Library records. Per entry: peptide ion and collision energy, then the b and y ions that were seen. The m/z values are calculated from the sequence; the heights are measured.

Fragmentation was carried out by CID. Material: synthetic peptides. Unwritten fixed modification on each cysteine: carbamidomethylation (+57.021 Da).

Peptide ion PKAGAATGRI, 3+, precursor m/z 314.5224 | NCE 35
173.116 (5%)(y3++)  213.129 (14%)(b5++)
223.640 (60%)(y4++)  226.155 (24%)(b2)
248.648 (38%)(b6++)  259.158 (12%)(y5++)
294.677 (5%)(y6++)  297.192 (7%)(b3)
299.171 (5%)(b7++)  323.188 (2%)(y7++)
345.224 (95%)(y3)  354.214 (7%)(b4)
405.733 (24%)(b9++)  422.754 (17%)(y9++)
425.251 (21%)(b5)  446.272 (100%)(y4)
496.288 (21%)(b6)  517.309 (10%)(y5)

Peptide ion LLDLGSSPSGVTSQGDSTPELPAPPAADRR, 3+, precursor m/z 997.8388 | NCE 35
331.220 (1%)(y2)  342.202 (6%)(b3)
343.191 (1%)(y6++)  391.717 (5%)(y7++)
427.236 (2%)(y8++)  455.286 (2%)(b4)
475.762 (11%)(y9++)  512.308 (2%)(b5)
532.304 (3%)(y10++)  599.340 (2%)(b6)
645.352 (13%)(y12++)  686.372 (7%)(b7)
695.875 (1%)(y13++)  739.392 (8%)(y14++)
825.416 (3%)(y16++)  889.445 (2%)(y17++)
932.961 (4%)(y18++)  983.485 (8%)(y19++)
1033.019 (2%)(y20++)  1061.530 (5%)(y21++)
1105.046 (4%)(y22++)  1153.572 (100%)(y23++)
1197.088 (36%)(y24++)  1240.604 (30%)(y25++)
1269.115 (68%)(y26++)  1325.657 (12%)(y27++)
1383.170 (22%)(y28++)  1477.776 (2%)(y14)
1702.813 (1%)(b18)

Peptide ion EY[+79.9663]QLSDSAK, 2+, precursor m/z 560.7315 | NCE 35
218.150 (3%)(y2)  305.182 (14%)(y3)
373.080 (3%)(b2)  420.209 (25%)(y4)
501.138 (3%)(b3)  507.241 (100%)(y5)
614.222 (3%)(b4)  620.325 (28%)(y6)
748.384 (10%)(y7)  816.281 (1%)(b6)

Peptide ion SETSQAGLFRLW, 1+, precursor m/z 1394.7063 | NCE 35
474.282 (2%)(y3)  604.257 (2%)(b6)
621.351 (4%)(y4)  774.363 (6%)(b8)
791.456 (7%)(y6)  862.493 (10%)(y7)
921.431 (3%)(b9)  990.552 (7%)(y8)
1077.584 (65%)(y9)  1178.632 (100%)(y10)
1190.616 (23%)(b11)  1307.674 (2%)(y11)

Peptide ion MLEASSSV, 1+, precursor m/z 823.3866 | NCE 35
245.132 (8%)(b2)  292.150 (3%)(y3)
374.174 (24%)(b3)  379.182 (5%)(y4)
445.212 (64%)(b4)  450.219 (30%)(y5)
532.244 (73%)(b5)  579.262 (36%)(y6)
619.276 (73%)(b6)  692.346 (4%)(y7)
706.308 (100%)(b7)

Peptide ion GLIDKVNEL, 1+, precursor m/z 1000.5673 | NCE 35
399.224 (7%)(b4)  527.319 (14%)(b5)
602.351 (15%)(y5)  626.387 (80%)(b6)
717.378 (21%)(y6)  740.430 (29%)(b7)
830.462 (10%)(y7)  869.473 (100%)(b8)

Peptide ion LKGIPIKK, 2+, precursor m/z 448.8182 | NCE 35
147.113 (5%)(y1)  242.186 (19%)(b2)
243.176 (2%)(y4++)  275.208 (2%)(y2)
299.208 (4%)(b3)  328.229 (2%)(y6++)
388.292 (1%)(y3)  392.276 (29%)(y7++)
412.292 (11%)(b4)  485.345 (34%)(y4)
509.345 (2%)(b5)  598.429 (3%)(y5)
622.429 (5%)(b6)  655.450 (100%)(y6)
750.524 (16%)(b7)  783.545 (2%)(y7)

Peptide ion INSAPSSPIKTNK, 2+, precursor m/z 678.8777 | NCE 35
228.134 (5%)(b2)  261.156 (2%)(y2)
315.166 (5%)(b3)  350.721 (2%)(y6++)
362.203 (5%)(y3)  386.203 (4%)(b4)
486.280 (18%)(y9++)  490.298 (4%)(y4)
521.798 (7%)(y10++)  565.314 (26%)(y11++)
605.825 (2%)(b12++)  622.336 (17%)(y12++)
657.320 (2%)(b7)  700.435 (11%)(y6)
787.467 (5%)(y7)  867.457 (1%)(b9)
874.499 (5%)(y8)  971.552 (100%)(y9)
995.552 (3%)(b10)  1042.589 (8%)(y10)
1096.600 (3%)(b11)  1129.621 (12%)(y11)
1210.643 (3%)(b12)

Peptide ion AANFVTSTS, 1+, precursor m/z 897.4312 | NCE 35
404.193 (11%)(b4)  494.246 (6%)(y5)
503.261 (55%)(b5)  604.309 (51%)(b6)
641.314 (9%)(y6)  691.341 (45%)(b7)
755.357 (9%)(y7)  792.389 (100%)(b8)
826.394 (11%)(y8)

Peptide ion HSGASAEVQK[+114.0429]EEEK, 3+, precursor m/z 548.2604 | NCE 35
203.103 (2%)(y3++)  225.098 (5%)(b2)
256.117 (1%)(b6++)  276.155 (17%)(y2)
320.638 (11%)(b7++)  353.157 (8%)(b4)
370.172 (10%)(b8++)  388.693 (13%)(y5++)
405.198 (13%)(y3)  434.201 (7%)(b9++)
440.189 (6%)(b5)  452.722 (20%)(y6++)
502.256 (70%)(y7++)  511.226 (44%)(b6)
534.241 (49%)(y4)  555.270 (1%)(b10++)
566.778 (4%)(y8++)  602.296 (11%)(y9++)
640.269 (100%)(b7)  645.812 (10%)(y10++)
681.331 (4%)(y11++)  684.313 (19%)(b12++)
709.842 (11%)(y12++)  739.337 (42%)(b8)
748.834 (36%)(b13++)  753.358 (15%)(y13++)
776.378 (44%)(y5)  867.396 (21%)(b9)
904.437 (36%)(y6)  1003.505 (5%)(y7)
1132.548 (1%)(y8)

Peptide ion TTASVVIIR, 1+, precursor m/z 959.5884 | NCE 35
288.203 (23%)(y2)  361.172 (14%)(b4)
401.287 (74%)(y3)  460.240 (37%)(b5)
500.355 (51%)(y4)  559.309 (60%)(b6)
599.424 (43%)(y5)  672.393 (100%)(b7)
686.456 (60%)(y6)  757.493 (77%)(y7)
785.477 (29%)(b8)  858.541 (74%)(y8)